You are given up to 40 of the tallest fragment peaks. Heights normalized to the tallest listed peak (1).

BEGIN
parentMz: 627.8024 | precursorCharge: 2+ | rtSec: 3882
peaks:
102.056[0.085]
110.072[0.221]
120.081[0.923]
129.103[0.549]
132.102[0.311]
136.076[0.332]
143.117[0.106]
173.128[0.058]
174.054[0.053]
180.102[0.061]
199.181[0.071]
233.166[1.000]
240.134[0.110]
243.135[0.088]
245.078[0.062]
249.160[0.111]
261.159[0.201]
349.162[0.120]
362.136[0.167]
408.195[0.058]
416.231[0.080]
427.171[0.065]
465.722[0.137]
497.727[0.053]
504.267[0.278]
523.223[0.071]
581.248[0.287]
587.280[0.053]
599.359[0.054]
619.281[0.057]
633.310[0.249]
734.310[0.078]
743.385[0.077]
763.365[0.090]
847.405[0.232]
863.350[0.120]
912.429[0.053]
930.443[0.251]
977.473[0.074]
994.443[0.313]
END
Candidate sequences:
1) FLM(ox)DVEKDEL | near certain, 99%
Mods: oxidation on M3 | Elemental formula: C55H87N11O20S | Monoisotopic mass: 1253.5850 Da | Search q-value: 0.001 | Organism: Homo sapiens | Observed mass: 1253.590 Da | Residues whose order the peaks leave open: F1-L2, K7-D8
Peak annotations: 132.102: y1; 504.267: y4; 633.310: y5; 847.405: y7; 261.159: b2; 408.195: b3; 523.223: b4; 497.727: b8 2+; 243.135: y2-H2O; 930.443: y8-CH4SO; 233.166: a2; 619.281: precursor-NH3 2+; 245.078: int. DE; 362.136: int. M(ox)DV; 102.056: imm E; 120.081: imm F

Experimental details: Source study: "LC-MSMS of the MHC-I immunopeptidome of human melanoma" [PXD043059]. Organism of origin: Homo sapiens. Conditions of this sample: extract: MHC class I immunoprecipitated peptides. These peptides were analyzed without prior protease digestion. The mass spectrometer was orbitrap.